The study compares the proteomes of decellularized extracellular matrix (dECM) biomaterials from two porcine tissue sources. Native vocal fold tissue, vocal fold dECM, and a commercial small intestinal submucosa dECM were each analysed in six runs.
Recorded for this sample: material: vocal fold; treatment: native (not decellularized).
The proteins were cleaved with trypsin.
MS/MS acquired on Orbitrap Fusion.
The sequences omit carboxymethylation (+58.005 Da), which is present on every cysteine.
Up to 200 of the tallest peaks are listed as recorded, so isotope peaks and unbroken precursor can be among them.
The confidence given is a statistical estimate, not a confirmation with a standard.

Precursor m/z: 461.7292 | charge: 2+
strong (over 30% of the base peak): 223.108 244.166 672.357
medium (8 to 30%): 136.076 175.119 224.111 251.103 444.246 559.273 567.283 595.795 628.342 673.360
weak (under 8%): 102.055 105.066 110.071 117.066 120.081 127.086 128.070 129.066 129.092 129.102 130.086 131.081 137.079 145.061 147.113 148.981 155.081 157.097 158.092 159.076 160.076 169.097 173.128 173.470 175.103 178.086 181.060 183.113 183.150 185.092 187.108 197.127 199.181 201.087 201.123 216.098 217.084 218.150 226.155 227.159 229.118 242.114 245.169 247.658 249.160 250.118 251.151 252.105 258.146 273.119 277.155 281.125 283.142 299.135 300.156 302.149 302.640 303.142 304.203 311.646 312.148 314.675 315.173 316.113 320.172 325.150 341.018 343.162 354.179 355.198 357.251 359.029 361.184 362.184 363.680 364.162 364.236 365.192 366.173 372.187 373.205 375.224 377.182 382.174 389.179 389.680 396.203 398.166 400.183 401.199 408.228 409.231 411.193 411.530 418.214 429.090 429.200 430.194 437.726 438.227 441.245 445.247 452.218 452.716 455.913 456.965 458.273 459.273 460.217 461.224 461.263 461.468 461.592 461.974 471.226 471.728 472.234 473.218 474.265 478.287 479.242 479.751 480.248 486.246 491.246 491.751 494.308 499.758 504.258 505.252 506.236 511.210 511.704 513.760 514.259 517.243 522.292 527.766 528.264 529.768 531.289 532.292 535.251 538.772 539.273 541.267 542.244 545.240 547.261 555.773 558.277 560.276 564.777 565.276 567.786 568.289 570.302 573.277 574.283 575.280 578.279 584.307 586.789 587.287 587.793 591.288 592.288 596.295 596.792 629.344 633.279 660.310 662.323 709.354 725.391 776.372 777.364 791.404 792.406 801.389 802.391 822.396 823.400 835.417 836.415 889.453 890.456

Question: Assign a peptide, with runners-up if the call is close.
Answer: SYLDAEPK
Est. probability: 0.99

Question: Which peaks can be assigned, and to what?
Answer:
- 147.113: y1 +K
- 244.166: y2 +P
- 373.205: y3 +E
- 444.246: y4 +A
- 559.273: y5 +D
- 672.357: y6 +L
- 835.417: y7 +Y
- 418.214: y7^2
- 251.103: b2 +SY
- 129.102: y1-H2O
- 130.086: y1-NH3
- 226.155: y2-H2O
- 355.198: y3-H2O
- 541.267: y5-H2O
- 542.244: y5-NH3
- 223.108: a2
- 201.087: internal AE
- 201.123: internal LD-CO
- 229.118: internal LD
- 249.160: internal YL-CO
- 277.155: internal YL
- 300.156: internal LDA
- 316.113: internal DAE
- 429.200: internal LDAE
- 102.055: imm(E)
- 136.076: imm(Y)
- 137.079: imm(Y) M+1
- 224.111: a2 M+1
- 227.159: y2-H2O M+1
- 245.169: y2 M+1
- 252.105: b2 M+1
- 445.247: y4 M+1
- 560.276: y5 M+1
- 673.360: y6 M+1
- 836.415: y7 M+1
Probably co-isolated: RYPSSANLHLPK, 3+, precursor 461.59. Ions: b2 320.172, y3 357.251, y4 494.308, b4 504.258, b5 591.288, b6 662.323, b7 776.372, b8 889.453